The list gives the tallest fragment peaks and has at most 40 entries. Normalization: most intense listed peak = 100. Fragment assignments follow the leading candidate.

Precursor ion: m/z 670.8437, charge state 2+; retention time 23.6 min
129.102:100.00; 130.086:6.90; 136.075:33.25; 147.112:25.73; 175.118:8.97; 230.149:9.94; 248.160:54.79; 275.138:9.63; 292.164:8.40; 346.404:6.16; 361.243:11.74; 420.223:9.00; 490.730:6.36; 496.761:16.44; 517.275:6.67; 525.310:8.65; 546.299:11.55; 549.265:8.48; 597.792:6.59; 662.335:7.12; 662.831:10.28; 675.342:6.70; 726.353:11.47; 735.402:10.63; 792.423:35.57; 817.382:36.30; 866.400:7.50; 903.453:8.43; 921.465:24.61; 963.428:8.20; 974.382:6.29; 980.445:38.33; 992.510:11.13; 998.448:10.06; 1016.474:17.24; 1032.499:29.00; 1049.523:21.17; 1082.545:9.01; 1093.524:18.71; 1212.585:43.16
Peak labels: y1 +K 147.11 | y2 +T 248.16 | y3 +I 361.24 | y6 +PNY 735.40 | y7 +G 792.42 | y8 +E 921.47 | y9 +Q 1049.52 | y10 +Y 1212.59 | b2 +KY 292.16 | b3 +Q 420.22 | b4 +E 549.27 | b7 +GPN 817.38 | b8 +Y 980.45 | b8^2 490.73 | b9 +I 1093.52 | b10^2 +T 597.79 | y1-18 129.10 | y1-17 130.09 | y2-18 230.15 | y8-18 903.45 | y9-17 1032.50 | b2-17 275.14 | p-17^2 662.34 | immonium Y 136.08 | p-17^2 iso1 662.83
First choice: KYQEGPNYITK
Confidence in the match: 0.99
PTMs: none; Formula: C61H93N15O19; Calculated mass: 1339.6772 Da; Matched intensity: 80%; Cleavages seen: 9 of 10; Protein match: YD repeat-containing protein (Fjoh_1170, A5FKR2); Species: Flavobacterium johnsoniae; Precursor neutral mass: 1339.673 Da; Stretches of unproven order: P6-N7

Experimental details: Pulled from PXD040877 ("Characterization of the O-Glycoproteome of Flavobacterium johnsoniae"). The sample is from Flavobacterium johnsoniae UW101. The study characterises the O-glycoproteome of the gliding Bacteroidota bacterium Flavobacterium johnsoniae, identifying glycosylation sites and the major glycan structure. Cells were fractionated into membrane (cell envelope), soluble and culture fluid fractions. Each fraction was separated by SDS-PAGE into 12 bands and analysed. Sample details: strain: UW101; extract: SDS-PAGE gel bands, trypsin digest. Protease used: trypsin. The instrument in this experiment was Orbitrap Fusion Lumos.